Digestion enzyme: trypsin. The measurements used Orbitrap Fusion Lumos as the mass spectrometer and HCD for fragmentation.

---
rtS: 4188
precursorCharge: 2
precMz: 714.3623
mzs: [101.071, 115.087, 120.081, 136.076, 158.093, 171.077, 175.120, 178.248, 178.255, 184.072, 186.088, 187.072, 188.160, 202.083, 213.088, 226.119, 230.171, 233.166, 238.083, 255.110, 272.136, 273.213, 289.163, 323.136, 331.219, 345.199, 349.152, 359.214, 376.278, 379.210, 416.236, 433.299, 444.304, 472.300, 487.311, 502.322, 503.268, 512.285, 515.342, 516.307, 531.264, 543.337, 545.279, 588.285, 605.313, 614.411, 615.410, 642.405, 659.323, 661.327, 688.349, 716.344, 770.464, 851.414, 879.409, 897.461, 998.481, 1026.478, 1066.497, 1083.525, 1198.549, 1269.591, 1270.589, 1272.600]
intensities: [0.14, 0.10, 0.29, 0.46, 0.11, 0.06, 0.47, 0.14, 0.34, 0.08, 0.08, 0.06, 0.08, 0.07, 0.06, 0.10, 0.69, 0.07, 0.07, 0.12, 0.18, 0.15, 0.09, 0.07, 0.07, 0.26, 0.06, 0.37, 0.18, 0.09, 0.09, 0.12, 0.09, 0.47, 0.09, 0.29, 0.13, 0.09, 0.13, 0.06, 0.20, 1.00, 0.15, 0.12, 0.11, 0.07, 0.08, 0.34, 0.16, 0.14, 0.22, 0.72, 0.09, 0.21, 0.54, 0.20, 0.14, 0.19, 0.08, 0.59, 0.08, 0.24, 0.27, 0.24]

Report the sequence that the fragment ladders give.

Precursor m/z 714.3623, charge 2+, neutral mass 1426.710 Da.

Take water plus a proton (19.018) as the start and read the y series from the C-terminus:
y1 175.120: +156.102 = R
y2 289.163: +114.043 = N
y(n) 897.461: +608.298 = a gap, left open
y(n) 1083.525: +186.064 = a gap, perhaps W, or A + D, or E + G
Step from the final y ion to the whole peptide (MH+): 344.19 = D with the terminal +229.16

The b series goes from the N-terminus, and its starting value is a proton (1.007):
b1 345.199: +344.192 = D with the terminal +229.16
b(n) 531.264: +186.065 = a gap, perhaps W, or A + D, or E + G
b(n) 588.285: +57.021 = G
b(n) 716.344: +128.059 = Q
b(n) 879.409: +163.065 = Y
b(n) 1026.478: +147.069 = F
How far from the last b ion to MH+ minus water? 383.23 = a gap, left open

Joining the ladders at b 1026.478 and y 289.163: 113.08 = L/I

The steps fix [+229.1629]-D[186.065]GQYFLNR, where a mass stands for residues that they leave open. Read L as L or I.

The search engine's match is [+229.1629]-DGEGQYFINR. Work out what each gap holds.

186.065 Da is GE, whose residues add up to 186.064.
The peptide's calculated mass is 1426.704 Da.

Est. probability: 0.99
Peak identities:
101.07,imm Q
120.08,imm F
136.08,imm Y
158.09,y1-NH3+
175.12,y1+
230.17,whole tag
272.14,y2-NH3+
289.16,y2+
345.20,b1+
349.15,int. GQY
503.27,a3+
531.26,b3+
588.29,b4+
688.35,a5+
716.34,b5+
851.41,a6+
879.41,b6+
897.46,y7+
998.48,a7+
1026.48,b7+
1066.50,y9-NH3+
1083.53,y9+